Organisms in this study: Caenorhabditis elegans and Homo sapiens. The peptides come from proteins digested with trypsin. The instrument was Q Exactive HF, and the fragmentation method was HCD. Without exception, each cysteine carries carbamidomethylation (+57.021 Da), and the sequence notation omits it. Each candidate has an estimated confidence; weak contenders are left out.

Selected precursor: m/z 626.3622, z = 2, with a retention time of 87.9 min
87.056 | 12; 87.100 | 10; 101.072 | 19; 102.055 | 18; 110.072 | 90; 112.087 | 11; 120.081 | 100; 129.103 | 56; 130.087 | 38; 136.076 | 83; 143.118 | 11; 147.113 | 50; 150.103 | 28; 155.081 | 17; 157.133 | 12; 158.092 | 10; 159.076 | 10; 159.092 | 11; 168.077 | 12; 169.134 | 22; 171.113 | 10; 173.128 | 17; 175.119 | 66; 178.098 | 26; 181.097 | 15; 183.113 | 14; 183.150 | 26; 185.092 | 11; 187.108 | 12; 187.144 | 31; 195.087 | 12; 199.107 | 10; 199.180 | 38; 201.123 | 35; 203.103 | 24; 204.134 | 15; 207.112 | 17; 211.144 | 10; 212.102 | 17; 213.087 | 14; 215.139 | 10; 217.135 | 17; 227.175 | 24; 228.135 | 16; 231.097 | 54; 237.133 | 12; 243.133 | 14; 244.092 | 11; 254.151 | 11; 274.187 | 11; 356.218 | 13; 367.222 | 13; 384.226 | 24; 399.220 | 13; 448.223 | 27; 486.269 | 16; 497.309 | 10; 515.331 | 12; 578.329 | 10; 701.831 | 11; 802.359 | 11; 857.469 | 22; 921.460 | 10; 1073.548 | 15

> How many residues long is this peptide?
Length: 11 residues.

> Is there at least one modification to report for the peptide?
Yes, the peptide is modified: oxidation on M10.

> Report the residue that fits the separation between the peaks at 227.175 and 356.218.
A gap of 129.043 fits glutamate (E), residue mass 129.043.

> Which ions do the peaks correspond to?
  147.113 y(1)+
  448.223 y(4)+
  399.220 y(7)++
  227.175 b(2)+
  356.218 b(3)+
  129.103 y(1)-H2O+
  130.087 y(1)-NH3+
  384.226 y(4)-CH4SO+
  497.309 y(5)-CH4SO+
  367.222 y(7)-CH4SO++
  199.180 a(2)+
  102.055 immonium E
  110.072 immonium H

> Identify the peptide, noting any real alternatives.
ILEVHVLPGM[+15.9949]K
Confidence: very likely

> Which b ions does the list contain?
b2 and b3.